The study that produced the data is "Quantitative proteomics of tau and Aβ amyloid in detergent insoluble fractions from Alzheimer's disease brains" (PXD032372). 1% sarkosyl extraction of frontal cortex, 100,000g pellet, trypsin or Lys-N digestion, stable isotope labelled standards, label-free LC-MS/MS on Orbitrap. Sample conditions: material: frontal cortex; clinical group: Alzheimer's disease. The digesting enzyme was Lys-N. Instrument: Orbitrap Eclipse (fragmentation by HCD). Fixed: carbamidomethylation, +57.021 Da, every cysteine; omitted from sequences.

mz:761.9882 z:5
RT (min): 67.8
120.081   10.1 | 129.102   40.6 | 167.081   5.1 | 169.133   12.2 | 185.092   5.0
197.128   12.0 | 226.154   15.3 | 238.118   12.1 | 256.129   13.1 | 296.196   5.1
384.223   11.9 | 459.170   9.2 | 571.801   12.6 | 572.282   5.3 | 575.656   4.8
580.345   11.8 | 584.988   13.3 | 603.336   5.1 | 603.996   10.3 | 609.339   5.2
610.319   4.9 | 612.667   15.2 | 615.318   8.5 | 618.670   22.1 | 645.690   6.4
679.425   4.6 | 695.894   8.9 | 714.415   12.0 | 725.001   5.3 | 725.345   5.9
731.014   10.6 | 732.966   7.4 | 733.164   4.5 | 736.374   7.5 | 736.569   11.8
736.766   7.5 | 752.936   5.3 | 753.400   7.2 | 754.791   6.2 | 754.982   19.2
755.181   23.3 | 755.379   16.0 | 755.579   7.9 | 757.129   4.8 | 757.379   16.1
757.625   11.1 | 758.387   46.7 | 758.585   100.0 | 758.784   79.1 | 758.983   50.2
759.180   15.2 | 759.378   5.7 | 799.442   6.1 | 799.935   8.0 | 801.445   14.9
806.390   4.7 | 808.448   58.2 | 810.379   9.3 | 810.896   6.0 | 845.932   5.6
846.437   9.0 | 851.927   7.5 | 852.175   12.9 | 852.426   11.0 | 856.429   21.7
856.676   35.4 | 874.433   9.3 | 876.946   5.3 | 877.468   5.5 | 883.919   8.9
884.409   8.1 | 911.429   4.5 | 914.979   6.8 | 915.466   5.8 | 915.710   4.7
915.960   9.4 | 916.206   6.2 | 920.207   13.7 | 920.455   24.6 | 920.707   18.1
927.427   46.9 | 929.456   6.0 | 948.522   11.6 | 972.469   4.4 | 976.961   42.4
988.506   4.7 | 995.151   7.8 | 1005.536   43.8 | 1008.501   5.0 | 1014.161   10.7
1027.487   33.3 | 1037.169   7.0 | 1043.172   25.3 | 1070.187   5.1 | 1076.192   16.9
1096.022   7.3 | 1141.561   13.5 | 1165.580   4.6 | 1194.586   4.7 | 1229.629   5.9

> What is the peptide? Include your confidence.
KPSAPVVSGPAARATPQHTVSFTCESHGFSPRDITL (almost certain)

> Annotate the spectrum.
  758.585 parent-NH3^5
  758.784 parent-NH3^5 iso1
  808.448 b17^2
  758.983 parent-NH3^5 iso2
  927.427 y16^2
  758.387 parent-H2O^5
  1005.536 y9
  976.961 y17^2
  1027.487 y18^2
  1043.172 y29^3
  618.670 b19^3
  1076.192 y30^3
  226.154 b2
  759.180 parent-NH3^5 iso3
  801.445 y7
  1141.561 y32^3
  584.988 b18^3
  256.129 PSA internal
  571.801 y10^2
  169.133 PV-CO internal
  238.118 PSA-H2O internal
  197.128 PV internal
  714.415 y6
  384.223 b4
  580.345 b6
  948.522 y8
  1014.161 y28^3
  731.014 y19^3
  120.081 Imm-F
  810.379 y14^2
  695.894 b15^2
  883.919 y15^2
  615.318 y11^2
  799.935 b17-NH3^2
  995.151 y27^3
  1096.022 y19^2
  799.442 b17-H2O^2
  1229.629 y11
  167.081 PS-H2O internal
  296.196 PVV internal
  185.092 PS internal
  988.506 y9-NH3

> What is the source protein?
Tyrosine-protein phosphatase non-receptor type substrate 1 (SIRPA, P78324), residues 147 to 182 (other genes whose proteins hold it: 1).

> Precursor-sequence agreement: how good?
The calculated m/z is 761.9874, so the error is +1.1 ppm.

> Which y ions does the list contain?
y6, y7, y8, y9, y10, y11, y14, y15, y16, y17, y18, y19, y27, y28, y29, y30 and y32.

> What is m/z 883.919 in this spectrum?
The peak at m/z 883.919 belongs to y15^2, i.e. the last 15 residues (FTCESHGFSPRDITL), charge 2+.